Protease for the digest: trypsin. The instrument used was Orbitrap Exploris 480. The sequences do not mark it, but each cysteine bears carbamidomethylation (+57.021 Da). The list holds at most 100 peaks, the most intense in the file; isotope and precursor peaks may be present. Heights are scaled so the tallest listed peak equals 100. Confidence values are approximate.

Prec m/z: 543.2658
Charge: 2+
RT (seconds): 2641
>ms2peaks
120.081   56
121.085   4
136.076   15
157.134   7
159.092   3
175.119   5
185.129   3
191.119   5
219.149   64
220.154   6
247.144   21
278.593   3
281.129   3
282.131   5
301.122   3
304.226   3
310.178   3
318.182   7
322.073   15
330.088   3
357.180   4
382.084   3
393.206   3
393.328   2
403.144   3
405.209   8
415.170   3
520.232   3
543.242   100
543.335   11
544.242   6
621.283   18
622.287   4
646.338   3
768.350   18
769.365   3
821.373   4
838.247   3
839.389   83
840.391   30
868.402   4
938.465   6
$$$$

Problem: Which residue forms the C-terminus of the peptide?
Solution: R (arginine).

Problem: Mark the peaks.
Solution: 120.08 (F immonium), 121.09 (F immonium M+1), 175.12 (y1+), 219.15 (a2+), 220.15 (a2+ M+1), 247.14 (b2+), 318.18 (b3+), 405.21 (y3+), 520.23 (y4+), 621.28 (y5+), 622.29 (y5+ M+1), 768.35 (y6+), 821.37 (y7-H2O+), 839.39 (y7+), 840.39 (y7+ M+1), 938.47 (y8+)

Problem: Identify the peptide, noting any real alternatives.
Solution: FVAFTDTER (almost certain, 99%)

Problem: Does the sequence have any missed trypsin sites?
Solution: No site was missed.